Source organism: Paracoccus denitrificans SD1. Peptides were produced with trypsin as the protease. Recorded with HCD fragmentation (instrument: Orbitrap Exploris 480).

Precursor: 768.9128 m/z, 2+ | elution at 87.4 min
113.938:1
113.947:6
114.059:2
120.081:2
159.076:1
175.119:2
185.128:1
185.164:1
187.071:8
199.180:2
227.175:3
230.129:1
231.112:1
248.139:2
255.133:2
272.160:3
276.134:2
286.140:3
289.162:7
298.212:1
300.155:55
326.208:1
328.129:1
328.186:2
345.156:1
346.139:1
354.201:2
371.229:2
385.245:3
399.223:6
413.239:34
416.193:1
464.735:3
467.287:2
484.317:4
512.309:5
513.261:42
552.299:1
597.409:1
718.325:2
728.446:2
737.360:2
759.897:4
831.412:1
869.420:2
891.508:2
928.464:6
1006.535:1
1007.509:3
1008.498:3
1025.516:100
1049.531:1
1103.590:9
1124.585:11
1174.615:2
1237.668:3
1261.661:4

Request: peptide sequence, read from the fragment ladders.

For the precursor at m/z 768.9128 in charge state 2+, the neutral mass is 1535.811 Da.

Here is the y series, read from the C-terminus and starting from water plus a proton (19.018):
y1 175.119: +156.101 = R
y? 289.162: +114.043 = a gap consistent with N, or G + G
y? 718.325: +429.163 = residues left unassigned
y? 831.412: +113.087 = L/I
y? 928.464: +97.052 = P
y? 1025.516: +97.052 = P
y? 1124.585: +99.069 = V
y? 1237.668: +113.083 = L/I
Between the last y ion and the whole peptide (MH+): 299.15 = a mass that would fit L/I + W

b series, read from the N-terminus, beginning at a proton (1.007):
b? 187.071: +186.064 = a mass that would fit W, or A + D, or E + G
b? 300.155: +113.084 = L/I
b? 413.239: +113.084 = L/I
b? 512.309: +99.070 = V

Combined: [186.064]LLVPPL[429.163][114.043]R. These steps give only the mass of each gap. Each L may be isoleucine.

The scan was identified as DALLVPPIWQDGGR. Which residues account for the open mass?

The gap of 186.064 is DA, calculated 186.064.
The gap of 429.163 is WQD, calculated 429.165.
The gap of 114.043 is GG, calculated 114.043.
Whole peptide: calculated 1535.810 Da, measured 1535.811.

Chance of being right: 99%
What each peak is: 159.076 (a2) | 175.119 (y1) | 185.128 (internal AL) | 187.071 (b2) | 199.180 (internal LL-CO) | 227.175 (internal LL) | 272.160 (a3) | 289.162 (y3) | 298.212 (internal ALL) | 300.155 (b3) | 385.245 (a4) | 413.239 (b4) | 464.735 (y8^2) | 512.309 (b5) | 513.261 (y9^2) | 718.325 (y6) | 737.360 (internal PPIWQD) | 831.412 (y7) | 928.464 (y8) | 1007.509 (y9-H2O) | 1008.498 (y9-NH3) | 1025.516 (y9) | 1124.585 (y10) | 1237.668 (y11)